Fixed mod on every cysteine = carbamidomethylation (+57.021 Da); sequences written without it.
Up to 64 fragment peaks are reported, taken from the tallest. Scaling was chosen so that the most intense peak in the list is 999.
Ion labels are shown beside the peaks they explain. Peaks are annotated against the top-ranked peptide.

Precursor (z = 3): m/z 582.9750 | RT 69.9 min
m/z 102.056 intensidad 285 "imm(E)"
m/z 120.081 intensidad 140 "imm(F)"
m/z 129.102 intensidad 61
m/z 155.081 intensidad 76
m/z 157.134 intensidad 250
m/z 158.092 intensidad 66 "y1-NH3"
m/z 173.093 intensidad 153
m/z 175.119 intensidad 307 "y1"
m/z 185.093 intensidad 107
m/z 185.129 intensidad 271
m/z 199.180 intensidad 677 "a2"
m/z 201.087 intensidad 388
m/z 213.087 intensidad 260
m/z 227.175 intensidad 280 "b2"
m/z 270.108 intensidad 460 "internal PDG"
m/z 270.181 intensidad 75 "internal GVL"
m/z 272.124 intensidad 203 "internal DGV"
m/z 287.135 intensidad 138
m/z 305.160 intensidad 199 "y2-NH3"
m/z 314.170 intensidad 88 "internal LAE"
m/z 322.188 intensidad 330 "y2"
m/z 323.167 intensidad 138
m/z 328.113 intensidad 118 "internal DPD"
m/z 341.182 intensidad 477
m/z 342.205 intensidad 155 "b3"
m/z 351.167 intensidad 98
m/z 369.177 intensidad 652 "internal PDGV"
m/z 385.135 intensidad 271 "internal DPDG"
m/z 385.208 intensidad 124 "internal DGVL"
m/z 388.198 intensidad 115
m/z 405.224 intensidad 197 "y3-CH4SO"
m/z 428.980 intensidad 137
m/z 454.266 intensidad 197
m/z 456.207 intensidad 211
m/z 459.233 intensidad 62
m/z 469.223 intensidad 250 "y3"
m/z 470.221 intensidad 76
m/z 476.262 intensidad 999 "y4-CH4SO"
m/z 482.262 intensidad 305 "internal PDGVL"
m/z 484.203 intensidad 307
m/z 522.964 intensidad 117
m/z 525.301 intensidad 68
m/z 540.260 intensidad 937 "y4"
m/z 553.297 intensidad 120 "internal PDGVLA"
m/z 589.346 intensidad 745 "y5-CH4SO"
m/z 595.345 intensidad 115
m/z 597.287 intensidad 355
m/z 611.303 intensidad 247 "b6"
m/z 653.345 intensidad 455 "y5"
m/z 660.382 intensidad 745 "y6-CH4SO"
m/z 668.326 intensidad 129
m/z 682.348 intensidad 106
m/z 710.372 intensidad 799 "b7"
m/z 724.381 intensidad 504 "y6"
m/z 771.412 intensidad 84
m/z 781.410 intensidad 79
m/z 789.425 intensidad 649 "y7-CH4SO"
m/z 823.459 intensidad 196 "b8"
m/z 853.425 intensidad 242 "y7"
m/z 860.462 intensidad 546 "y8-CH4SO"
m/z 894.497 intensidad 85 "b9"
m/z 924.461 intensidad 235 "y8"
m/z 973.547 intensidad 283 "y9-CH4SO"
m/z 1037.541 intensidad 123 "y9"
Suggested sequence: ILDPDGVLAEALAM[+15.9949]FR - 0.99
Mods: oxidation on M14 | Formula: C78H127N19O24S | Theoretical neutral mass: 1745.9022 Da | Intensity explained: 74% | Protein's organism: Homo sapiens | Residues whose order the peaks leave open: P4-G6

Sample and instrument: organism=Homo sapiens. Recorded for this sample: material: ejaculated spermatozoa. Digestion protease: trypsin. Acquired with HCD fragmentation.